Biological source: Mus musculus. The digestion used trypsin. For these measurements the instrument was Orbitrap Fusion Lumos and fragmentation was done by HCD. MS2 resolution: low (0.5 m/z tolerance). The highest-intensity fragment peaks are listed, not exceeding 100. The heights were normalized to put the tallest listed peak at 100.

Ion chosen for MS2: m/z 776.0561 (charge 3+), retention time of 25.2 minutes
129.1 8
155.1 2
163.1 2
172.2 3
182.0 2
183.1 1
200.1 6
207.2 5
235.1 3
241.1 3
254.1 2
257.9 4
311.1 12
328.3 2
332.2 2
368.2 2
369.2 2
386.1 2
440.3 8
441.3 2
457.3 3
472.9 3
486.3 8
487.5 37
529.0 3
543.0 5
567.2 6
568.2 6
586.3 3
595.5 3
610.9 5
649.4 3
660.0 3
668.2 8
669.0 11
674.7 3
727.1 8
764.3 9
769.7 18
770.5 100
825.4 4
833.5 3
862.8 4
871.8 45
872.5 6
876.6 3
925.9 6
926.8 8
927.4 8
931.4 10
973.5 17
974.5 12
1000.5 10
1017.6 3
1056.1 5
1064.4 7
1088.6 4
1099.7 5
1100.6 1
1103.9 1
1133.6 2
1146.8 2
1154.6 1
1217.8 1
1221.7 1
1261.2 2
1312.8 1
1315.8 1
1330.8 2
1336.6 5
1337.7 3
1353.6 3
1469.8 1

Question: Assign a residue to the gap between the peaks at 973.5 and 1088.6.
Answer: The distance between the peaks is 115.1, which fits the residue mass of aspartate (D), 115.0.

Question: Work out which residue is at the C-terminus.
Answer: That is lysine (K).

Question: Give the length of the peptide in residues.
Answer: 22 amino acid residues.

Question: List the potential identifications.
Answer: {"QAQEQPGEKLEDPGGLEGSTKK": "99%"}

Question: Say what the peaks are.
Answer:
649.4  y(6)
876.6  y(9)
973.5  y(10)
487.5  y(10)++
1088.6  y(11)
1330.8  y(13)
871.8  y(17)++
1099.7  y(21)++
200.1  b(2)
328.3  b(3)
457.3  b(4)
1353.6  b(12)
129.1  y(1)-H2O
311.1  b(3)-NH3
440.3  b(4)-NH3
567.2  b(5)-H2O
610.9  b(11)-H2O++
1336.6  b(12)-NH3
668.2  b(12)-H2O++
1017.6  b(20)-H2O++
172.2  a(2)
926.8  y(18)-H2O++ or y(18)-NH3++
441.3  b(4)-NH3 M+1
974.5  y(10) M+1
1337.7  b(12)-NH3 M+1

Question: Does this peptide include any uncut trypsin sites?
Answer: 2, after K9 and K21.

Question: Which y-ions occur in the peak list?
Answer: y6, y9, y10, y11, y13, y17 and y21.